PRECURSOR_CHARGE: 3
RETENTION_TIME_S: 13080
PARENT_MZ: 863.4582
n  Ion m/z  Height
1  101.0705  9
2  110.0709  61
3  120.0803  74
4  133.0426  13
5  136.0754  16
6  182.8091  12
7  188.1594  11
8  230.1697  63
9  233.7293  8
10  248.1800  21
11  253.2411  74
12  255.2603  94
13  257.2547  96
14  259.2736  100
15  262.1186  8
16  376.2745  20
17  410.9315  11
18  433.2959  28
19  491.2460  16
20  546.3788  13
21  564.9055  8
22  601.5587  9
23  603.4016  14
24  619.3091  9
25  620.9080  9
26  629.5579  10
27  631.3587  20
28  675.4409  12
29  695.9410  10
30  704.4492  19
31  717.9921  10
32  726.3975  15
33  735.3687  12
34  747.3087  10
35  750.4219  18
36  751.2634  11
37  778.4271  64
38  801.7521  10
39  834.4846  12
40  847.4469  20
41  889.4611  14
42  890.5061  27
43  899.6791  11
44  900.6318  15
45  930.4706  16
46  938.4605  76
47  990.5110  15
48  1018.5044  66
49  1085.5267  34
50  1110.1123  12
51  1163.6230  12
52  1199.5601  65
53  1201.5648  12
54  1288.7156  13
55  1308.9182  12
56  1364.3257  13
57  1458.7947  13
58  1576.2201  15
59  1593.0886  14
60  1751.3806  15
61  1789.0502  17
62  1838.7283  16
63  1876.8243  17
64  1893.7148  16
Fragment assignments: 376.2745 is y1 +K[+229.1629]; 433.2959 is y2 +G; 546.3788 is y3 +I; 603.4016 is y4 +G; 704.4492 is y5 +T; 890.5061 is y7 +GE; 1163.6230 is y9 +C[+57.0215]L; 631.3587 is b5; 778.4271 is b6 +F; 938.4605 is b7 +C[+57.0215]; 1085.5267 is b8 +F; 1199.5601 is b9 +N; 262.1186 is int. GGF; 120.0803 is imm(F); 133.0426 is imm(C(cam)); 230.1697 is cleaved tag
Peptide candidates:
* [+229.1629]-SISGGFC[+57.0215]FNILC[+57.0215]LGETGIGK[+229.1629] [near certain]
Modifications: a TMT 6/10/11-plex tag on the N-terminus, carbamidomethylation on C7, carbamidomethylation on C12 and a TMT 6/10/11-plex tag on K20; Calculated monoisotopic mass: 2587.3544 Da; Precursor mass error: -0.6 ppm; Intensity explained: 35%; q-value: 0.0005; From protein: Septin (MGAL_10B044968, A0A8B6BFN0); Position in protein: 45-64; Neutral mass: 2587.353 Da

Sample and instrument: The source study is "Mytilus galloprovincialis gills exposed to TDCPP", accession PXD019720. Sample species: Mytilus galloprovincialis. The sample: run type: fraction series; material: gills; mixed conditions: control, solvent control (acetone) and TDCPP 10 µg/L at 7 and 28 days; extract: high pH reversed-phase peptide fraction; fraction: fraction 8. Cleaved with trypsin. The mass spectrometer was LTQ Orbitrap Elite.